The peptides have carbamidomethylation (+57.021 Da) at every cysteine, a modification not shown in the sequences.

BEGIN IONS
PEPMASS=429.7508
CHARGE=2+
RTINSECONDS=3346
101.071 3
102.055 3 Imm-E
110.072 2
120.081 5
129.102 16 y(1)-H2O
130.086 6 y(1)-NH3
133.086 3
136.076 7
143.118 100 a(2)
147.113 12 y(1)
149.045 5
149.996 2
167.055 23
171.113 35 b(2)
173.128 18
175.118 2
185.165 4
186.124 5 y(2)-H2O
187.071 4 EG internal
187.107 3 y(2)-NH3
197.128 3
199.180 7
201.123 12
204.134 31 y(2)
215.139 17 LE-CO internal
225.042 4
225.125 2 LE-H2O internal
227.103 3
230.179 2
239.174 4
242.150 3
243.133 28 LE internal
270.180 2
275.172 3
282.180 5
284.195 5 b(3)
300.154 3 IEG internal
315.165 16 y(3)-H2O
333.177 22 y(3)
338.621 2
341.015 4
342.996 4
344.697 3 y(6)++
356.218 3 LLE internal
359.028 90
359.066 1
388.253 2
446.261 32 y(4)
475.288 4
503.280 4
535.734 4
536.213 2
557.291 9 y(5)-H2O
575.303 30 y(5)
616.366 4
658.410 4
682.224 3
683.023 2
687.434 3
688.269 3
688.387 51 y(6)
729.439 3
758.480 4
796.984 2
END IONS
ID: GLLEIEGK (0.99)
Modifications: none; Theoretical neutral mass: 857.4858 Da; Share of listed intensity explained: 62%; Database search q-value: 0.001; Source protein: argininosuccinate lyase (AXG93_1923s1120, A0A176VFI1); Location: 126-133; Species: Marchantia polymorpha; Neutral mass: 857.487 Da; Order not shown by the fragments: G1-L2

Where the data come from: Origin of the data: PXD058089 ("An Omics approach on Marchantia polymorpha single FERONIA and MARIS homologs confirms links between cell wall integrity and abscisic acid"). This one is from Marchantia polymorpha. The sample: run type: fraction series; material: thallus with rhizoids; pooled conditions: Tak-1, Tak-2, Mpfer-1, Mpmri-1; extract: strong cation exchange fractionation; fraction: SCX fraction 5. The digest was prepared with trypsin. Precursors were fragmented using HCD; instrument: Q Exactive Plus.